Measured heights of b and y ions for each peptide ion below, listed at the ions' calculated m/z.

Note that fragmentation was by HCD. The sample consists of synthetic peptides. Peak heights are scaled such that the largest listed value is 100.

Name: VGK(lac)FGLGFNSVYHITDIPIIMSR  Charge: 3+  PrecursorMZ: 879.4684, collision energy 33
157.097	38% <b2>
175.119	100% <y1>
357.213	40% <b3>
415.252	29% <y7^2>
648.361	42% <y11^2>
716.412	28% <y6>
829.496	36% <y7>
960.996	73% <b17^2>
982.009	26% <y17^2>
1009.523	18% <b18^2>
1045.571	48% <y9>
1067.062	35% <y19^2>
1140.596	23% <y20^2>
1158.655	30% <y10>
1295.714	37% <y11>
1458.777	35% <y12>

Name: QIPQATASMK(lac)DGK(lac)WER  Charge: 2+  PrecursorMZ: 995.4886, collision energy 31
175.119	56% <y1>
242.150	44% <b2>
304.162	18% <y2>
339.203	1% <b3>
490.241	29% <y3>
538.298	2% <b5>
640.801	6% <y9^2>
747.378	92% <y5>
843.911	4% <b14^2>
862.405	58% <y6>
874.917	100% <y14^2>
931.459	13% <y15^2>
1062.521	47% <y7>
1193.562	26% <y8>
1280.594	69% <y9>
1351.631	41% <y10>
1452.679	51% <y11>
1523.716	68% <y12>
1651.774	9% <y13>
1748.827	36% <y14>

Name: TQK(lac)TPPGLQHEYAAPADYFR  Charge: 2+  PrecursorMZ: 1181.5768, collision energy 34
175.119	20% <y1>
230.114	10% <b2>
430.230	25% <b3>
485.251	36% <y3>
531.277	8% <b4>
670.307	5% <y11^2>
768.367	28% <y6>
839.405	18% <y7>
867.915	14% <y15^2>
910.442	15% <y8>
916.442	100% <y16^2>
1073.505	21% <y9>
1202.548	17% <y10>
1339.607	19% <y11>
1467.665	12% <y12>
1637.771	9% <y14>
1734.823	15% <y15>
1831.876	29% <y16>
1932.924	5% <y17>

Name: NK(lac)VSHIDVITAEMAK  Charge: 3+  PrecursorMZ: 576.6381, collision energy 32
147.113	100% <y1>
218.150	19% <y2>
315.166	47% <b2>
319.666	7% <b5^2>
349.190	13% <y3>
382.205	5% <y7^2>
433.722	22% <b7^2>
478.233	25% <y4>
483.256	7% <b8^2>
501.267	8% <b4>
549.270	16% <y5>
590.322	8% <b10^2>
614.324	27% <y11^2>
625.841	2% <b11^2>
638.326	3% <b5>
650.318	54% <y6>
707.374	7% <y13^2>
807.432	12% <y14^2>
862.470	7% <y8>
965.505	5% <b8>
977.497	7% <y9>
1090.581	10% <y10>

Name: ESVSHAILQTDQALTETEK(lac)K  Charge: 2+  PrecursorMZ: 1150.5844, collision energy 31
147.113	12% <y1>
347.229	58% <y2>
403.182	9% <b4>
476.271	16% <y3>
540.241	16% <b5>
577.319	34% <y4>
611.278	100% <b6>
706.362	48% <y5>
724.362	52% <b7>
788.907	5% <y13^2>
807.409	39% <y6>
837.446	80% <b8>
920.494	23% <y7>
949.497	5% <y16^2>
965.505	13% <b9>
977.474	1% <b18^2>
991.531	12% <y8>
993.013	4% <y17^2>
1042.547	7% <y18^2>
1119.589	18% <y9>
1181.580	3% <b11>
1234.616	32% <y10>
1309.638	5% <b12>
1335.664	13% <y11>
1380.675	19% <b13>
1463.722	7% <y12>
1493.759	7% <b14>
1576.807	14% <y13>
1689.891	5% <y14>
1760.928	9% <y15>

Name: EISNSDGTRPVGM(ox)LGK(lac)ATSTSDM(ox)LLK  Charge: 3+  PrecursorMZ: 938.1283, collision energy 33
147.113	87% <y1>
243.134	48% <b2>
260.197	23% <y2>
330.166	16% <b3>
520.316	15% <y4>
722.375	33% <y6>
765.865	27% <b15^2>
823.423	36% <y7>
910.455	61% <y8>
960.438	36% <b9>
1011.503	100% <y9>
1055.548	18% <y19^2>
1082.540	85% <y10>
1084.058	19% <y20^2>
1141.572	15% <y21^2>
1156.559	26% <b11>
1213.581	13% <b12>
1282.656	15% <y11>
1285.625	41% <y24^2>
1339.677	41% <y12>
1360.616	17% <b13>
1530.722	45% <b15>